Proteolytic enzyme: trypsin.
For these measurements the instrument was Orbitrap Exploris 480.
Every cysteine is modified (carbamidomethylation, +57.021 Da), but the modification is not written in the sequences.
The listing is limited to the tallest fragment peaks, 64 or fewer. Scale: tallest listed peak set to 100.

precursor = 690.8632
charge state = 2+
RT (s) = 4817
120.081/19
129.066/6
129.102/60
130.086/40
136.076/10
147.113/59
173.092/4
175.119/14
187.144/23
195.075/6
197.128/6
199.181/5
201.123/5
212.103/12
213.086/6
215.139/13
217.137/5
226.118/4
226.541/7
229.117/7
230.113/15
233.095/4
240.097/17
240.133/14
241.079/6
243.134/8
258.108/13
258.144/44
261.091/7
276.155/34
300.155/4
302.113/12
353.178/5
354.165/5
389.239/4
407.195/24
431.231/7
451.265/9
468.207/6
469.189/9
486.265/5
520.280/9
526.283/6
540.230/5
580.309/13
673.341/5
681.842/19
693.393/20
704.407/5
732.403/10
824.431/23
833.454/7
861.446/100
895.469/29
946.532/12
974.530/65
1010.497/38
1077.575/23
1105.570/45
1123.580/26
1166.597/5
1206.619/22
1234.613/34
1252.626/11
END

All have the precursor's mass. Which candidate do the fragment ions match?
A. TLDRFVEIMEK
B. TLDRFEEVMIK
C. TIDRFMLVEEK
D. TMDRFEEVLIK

Option A. Compare the matched b and y ions: 14 for A, 7 for B, 9 for C and 3 for D.

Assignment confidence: 99%
Matched peaks:
120.081 immonium F
129.102 y1-H2O
130.086 y1-NH3
147.113 y1
187.144 a2
197.128 b2-H2O
201.123 int(LD-CO)
215.139 b2
229.117 int(LD)
233.095 int(ME-CO)
243.134 int(EI)
258.144 y2-H2O
261.091 int(ME)
276.155 y2
407.195 y3
431.231 b7++
486.265 b4
520.280 y4
526.283 y8++
704.407 a6
732.403 b6
833.454 a7
861.446 b7
946.532 a8
974.530 b8
1077.575 a9
1105.570 b9
1166.597 y9
1206.619 a10
1234.613 b10